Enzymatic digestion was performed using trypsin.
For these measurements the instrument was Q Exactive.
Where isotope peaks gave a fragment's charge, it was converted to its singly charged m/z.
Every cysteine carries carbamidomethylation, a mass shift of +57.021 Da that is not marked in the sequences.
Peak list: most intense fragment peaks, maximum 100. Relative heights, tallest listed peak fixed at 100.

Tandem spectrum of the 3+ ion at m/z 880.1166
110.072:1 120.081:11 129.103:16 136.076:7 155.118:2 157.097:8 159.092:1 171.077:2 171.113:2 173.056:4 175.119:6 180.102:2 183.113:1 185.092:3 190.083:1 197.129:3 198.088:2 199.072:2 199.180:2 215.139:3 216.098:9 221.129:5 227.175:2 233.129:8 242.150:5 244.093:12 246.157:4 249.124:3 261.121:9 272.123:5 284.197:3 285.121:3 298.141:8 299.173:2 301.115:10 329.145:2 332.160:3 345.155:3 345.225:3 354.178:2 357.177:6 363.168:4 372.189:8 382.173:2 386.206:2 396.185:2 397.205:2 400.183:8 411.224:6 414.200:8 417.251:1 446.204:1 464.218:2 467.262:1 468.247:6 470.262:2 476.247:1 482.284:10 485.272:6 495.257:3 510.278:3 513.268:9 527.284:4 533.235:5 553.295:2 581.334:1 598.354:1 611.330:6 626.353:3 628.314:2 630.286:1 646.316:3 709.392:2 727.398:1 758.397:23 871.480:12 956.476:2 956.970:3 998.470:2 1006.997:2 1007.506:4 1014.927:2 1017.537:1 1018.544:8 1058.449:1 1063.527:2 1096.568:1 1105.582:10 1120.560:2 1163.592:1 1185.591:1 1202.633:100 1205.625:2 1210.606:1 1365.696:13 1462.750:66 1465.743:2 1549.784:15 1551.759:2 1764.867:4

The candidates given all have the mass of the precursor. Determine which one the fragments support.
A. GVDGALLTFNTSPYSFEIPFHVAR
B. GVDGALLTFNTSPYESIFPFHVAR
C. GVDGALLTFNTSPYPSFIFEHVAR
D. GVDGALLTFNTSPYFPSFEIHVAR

Chosen: C (GVDGALLTFNTSPYPSFIFEHVAR). Matched fragment ions of the b and y series: 19 for A, 19 for B, 24 for C and 20 for D.

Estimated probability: 99%
Ion assignments:
* 1202.63 = y10
* 1462.75 = y12
* 758.40 = y6
* 129.10 = a2
* 1549.78 = y13
* 1365.70 = y11
* 244.09 = internal-DGA
* 871.48 = y7
* 120.08 = immonium F
* 1105.58 = y9
* 482.28 = y4
* 513.27 = b6
* 216.10 = internal-NT
* 1018.54 = y8
* 400.18 = b5
* 157.10 = b2
* 372.19 = a5
* 136.08 = immonium Y
* 357.18 = internal-DGAL
* 175.12 = y1
* 485.27 = a6
* 611.33 = y5
* 242.15 = internal-GAL
* 221.13 = internal-TF-CO
* 272.12 = b3
* 363.17 = internal-TFN
* 173.06 = internal-DG
* 1007.51 = y17²⁺+i
* 246.16 = y2
* 1764.87 = y15
* 626.35 = b7
* 215.14 = internal-LT
* 345.23 = y3
* 249.12 = internal-TF
* 185.09 = internal-SP
* 345.16 = internal-TFN-H2O
* 197.13 = internal-LT-H2O
* 956.97 = y16²⁺+i
* 495.26 = b6-H2O
* 332.16 = internal-PSF
* 198.09 = internal-NT-H2O
* 227.18 = internal-LL
* 709.39 = b8-H2O
* 1007.00 = y17²⁺
* 464.22 = internal-TFNT
* 382.17 = b5-H2O
* 171.11 = internal-VA
* 329.15 = b4
* 553.30 = y9²⁺
* 956.48 = y16²⁺
* 199.18 = internal-LL-CO
* 476.25 = internal-LTFN
* 727.40 = b8
* 598.35 = a7
* 110.07 = immonium H